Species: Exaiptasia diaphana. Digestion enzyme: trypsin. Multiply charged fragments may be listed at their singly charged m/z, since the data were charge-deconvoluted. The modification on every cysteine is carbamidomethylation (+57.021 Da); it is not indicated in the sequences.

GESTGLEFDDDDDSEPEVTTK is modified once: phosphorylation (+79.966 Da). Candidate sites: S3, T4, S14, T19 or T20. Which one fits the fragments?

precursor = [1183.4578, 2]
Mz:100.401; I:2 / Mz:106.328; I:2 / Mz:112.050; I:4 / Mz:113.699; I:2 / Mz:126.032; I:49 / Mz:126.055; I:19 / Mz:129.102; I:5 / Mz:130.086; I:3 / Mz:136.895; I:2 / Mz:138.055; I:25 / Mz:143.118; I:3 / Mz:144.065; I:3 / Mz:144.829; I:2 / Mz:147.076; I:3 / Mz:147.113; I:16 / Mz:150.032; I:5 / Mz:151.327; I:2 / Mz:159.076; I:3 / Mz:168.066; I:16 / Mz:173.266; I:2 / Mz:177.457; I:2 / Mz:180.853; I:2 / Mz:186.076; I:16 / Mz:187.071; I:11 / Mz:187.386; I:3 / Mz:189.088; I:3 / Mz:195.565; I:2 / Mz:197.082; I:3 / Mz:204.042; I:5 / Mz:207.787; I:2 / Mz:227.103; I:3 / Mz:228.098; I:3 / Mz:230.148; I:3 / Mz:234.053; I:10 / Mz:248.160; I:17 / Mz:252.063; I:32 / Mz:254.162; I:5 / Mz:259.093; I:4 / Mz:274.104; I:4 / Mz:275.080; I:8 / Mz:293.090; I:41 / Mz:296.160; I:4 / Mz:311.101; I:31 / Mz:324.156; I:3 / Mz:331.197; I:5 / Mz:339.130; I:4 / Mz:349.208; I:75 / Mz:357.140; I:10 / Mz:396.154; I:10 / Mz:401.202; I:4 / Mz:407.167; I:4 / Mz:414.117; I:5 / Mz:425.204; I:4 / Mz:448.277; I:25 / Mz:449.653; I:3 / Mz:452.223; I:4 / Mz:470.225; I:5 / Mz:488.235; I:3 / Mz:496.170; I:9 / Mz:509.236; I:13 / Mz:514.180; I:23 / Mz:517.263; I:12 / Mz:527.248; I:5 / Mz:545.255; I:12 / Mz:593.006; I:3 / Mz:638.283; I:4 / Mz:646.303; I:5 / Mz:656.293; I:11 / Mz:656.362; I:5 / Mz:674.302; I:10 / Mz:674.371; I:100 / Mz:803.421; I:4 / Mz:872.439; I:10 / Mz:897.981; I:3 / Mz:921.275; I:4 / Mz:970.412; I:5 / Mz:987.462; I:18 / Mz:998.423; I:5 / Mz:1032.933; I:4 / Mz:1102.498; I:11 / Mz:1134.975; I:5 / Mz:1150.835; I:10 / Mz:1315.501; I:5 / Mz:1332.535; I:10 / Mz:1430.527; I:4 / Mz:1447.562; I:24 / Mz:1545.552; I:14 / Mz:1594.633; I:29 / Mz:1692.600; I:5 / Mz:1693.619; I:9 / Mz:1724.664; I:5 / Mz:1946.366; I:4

The location is S14: GESTGLEFDDDDDS[+79.9663]EPEVTTK. Evidence: y3 at 349.208, y4 at 448.277 and y6 at 674.371. Fits S14. Does not fit T19. Localization to S14 is in line with y3 at 349.208, y4 at 448.277 and y6 at 674.371; localization to T20 is not. b6 at 545.255, b7 at 674.302 and y13 at 1545.552 can be matched with the modification on S14, but not with it on T4.

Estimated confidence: 98%
Ions assigned: 129.10 = y1-H2O, 130.09 = y1-NH3, 147.11 = y1, 159.08 = a2, 187.07 = b2, 189.09 = int ST, 227.10 = int EP, 230.15 = y2-H2O, 248.16 = y2, 274.10 = b3, 331.20 = y3-H2O, 349.21 = y3, 357.14 = b4-H2O, 401.20 = int TGLE, 448.28 = y4, 517.26 = a6, 527.25 = b6-H2O, 545.26 = b6, 646.30 = a7, 656.29 = b7-H2O, 656.36 = y6-H2O, 674.30 = b7, 674.37 = y6, 803.42 = y7, 872.44 = y8-H3PO4, 970.41 = y8, 987.46 = y9-H3PO4, 1102.50 = y10-H3PO4, 1315.50 = y11, 1332.54 = y12-H3PO4, 1430.53 = y12, 1447.56 = y13-H3PO4, 1545.55 = y13, 1594.63 = y14-H3PO4, 1692.60 = y14